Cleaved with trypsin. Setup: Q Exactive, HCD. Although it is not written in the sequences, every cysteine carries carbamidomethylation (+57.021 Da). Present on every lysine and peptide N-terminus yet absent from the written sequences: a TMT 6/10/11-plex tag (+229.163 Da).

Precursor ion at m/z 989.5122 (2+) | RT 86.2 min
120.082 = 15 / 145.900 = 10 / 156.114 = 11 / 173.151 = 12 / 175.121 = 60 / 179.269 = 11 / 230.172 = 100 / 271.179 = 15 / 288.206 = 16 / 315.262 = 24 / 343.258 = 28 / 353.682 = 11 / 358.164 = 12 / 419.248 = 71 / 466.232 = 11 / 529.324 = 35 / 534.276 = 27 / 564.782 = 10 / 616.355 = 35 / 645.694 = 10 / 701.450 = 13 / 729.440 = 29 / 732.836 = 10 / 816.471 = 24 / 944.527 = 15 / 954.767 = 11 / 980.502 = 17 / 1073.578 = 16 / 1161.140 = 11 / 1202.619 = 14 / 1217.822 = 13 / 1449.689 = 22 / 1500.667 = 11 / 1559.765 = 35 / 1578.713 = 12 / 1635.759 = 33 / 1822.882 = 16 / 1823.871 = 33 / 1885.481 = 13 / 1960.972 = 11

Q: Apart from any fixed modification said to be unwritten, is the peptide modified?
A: None.

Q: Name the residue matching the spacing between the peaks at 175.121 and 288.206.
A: The gap amounts to 113.085; the matching residue is leucine or isoleucine (L/I) at residue mass 113.084.

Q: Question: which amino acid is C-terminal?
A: Arginine, i.e. R.

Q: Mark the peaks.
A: {"y1": 175.12, "cleaved tag": 230.17, "y2-NH3": 271.18, "y2": 288.21, "a1": 315.26, "b1": 343.26, "internal LED": 358.16, "y3": 419.25, "b3": 529.32, "y4": 534.28, "b4": 616.36, "a5": 701.45, "b5": 729.44, "b6": 816.47, "b7": 944.53, "parent-H2O++": 980.50, "b8": 1073.58, "b9": 1202.62, "y12": 1449.69, "b12": 1559.77, "y14": 1635.76}

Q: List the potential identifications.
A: LGESLSQEELEDMIR (confident)

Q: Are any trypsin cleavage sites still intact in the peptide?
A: Missed cleavages: none.